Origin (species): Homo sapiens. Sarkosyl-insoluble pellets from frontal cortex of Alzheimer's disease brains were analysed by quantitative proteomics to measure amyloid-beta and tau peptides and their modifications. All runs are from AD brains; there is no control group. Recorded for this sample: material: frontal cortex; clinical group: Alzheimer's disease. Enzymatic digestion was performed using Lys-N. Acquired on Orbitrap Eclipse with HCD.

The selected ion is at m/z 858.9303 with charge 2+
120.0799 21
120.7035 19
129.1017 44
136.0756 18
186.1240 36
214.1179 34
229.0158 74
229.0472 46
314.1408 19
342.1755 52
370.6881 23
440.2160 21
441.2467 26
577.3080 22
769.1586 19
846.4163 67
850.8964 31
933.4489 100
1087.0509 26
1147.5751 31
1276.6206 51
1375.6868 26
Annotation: {"imm F": 120.0799, "a2": 186.1240, "b2": 214.1179, "b3": 342.1755, "b4": 441.2467, "y5": 577.3080, "y8": 846.4163, "y9": 933.4489, "y11": 1147.5751, "y12": 1276.6206, "y13": 1375.6868}
Best candidate: (cam)-GVQVETISPGDGRTFP
Match confidence: 0.35
Neutral mass: 1715.846 Da